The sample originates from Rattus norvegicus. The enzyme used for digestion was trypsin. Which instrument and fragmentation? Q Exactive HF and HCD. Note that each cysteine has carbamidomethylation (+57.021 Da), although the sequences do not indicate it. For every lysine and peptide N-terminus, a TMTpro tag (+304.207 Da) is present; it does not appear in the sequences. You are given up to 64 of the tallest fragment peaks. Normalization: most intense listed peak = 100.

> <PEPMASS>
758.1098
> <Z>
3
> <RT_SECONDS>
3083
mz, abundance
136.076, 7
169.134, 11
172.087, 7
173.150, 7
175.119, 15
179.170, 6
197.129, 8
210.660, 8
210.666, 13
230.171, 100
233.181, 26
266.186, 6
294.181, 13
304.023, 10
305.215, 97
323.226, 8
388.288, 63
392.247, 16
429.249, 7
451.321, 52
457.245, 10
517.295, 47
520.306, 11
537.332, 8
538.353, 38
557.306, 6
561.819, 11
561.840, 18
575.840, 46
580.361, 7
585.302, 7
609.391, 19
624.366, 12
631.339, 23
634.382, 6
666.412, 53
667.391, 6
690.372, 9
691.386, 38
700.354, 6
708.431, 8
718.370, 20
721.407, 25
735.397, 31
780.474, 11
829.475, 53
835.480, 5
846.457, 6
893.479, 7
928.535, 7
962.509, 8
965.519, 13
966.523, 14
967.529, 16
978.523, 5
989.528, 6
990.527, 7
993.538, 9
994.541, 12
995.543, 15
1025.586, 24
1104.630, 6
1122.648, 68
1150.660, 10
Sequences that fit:
  PDNSKPPVYGASK, 99%
Modified residues: only the fixed ones; Elemental formula: C84[13C]21H169N19[15N]6O29; Calculated mass: 2271.3045 Da; Precursor error: +1.4 ppm; Matched intensity: 50%; Cleavages seen: 11 of 12; From protein: Fumarylacetoacetase (Fah, P25093); Residues: 182-194; Neutral mass: 2271.308 Da
Peaks accounted for: [(305.215, "intact tag"), (1122.648, "y8"), (666.412, "y4"), (829.475, "y5"), (451.321, "y1"), (517.295, "b2"), (575.840, "b5^2"), (538.353, "y2"), (631.339, "b3"), (718.370, "b4"), (609.391, "y3"), (294.181, "internal PPV"), (624.366, "b6^2"), (169.134, "internal PV-CO"), (457.245, "internal PPVY"), (690.372, "a4"), (197.129, "internal PV"), (136.076, "imm. Y"), (928.535, "y6"), (585.302, "internal PPVYGA"), (700.354, "b4-H2O"), (1104.630, "y8-H2O"), (634.382, "internal NSK")]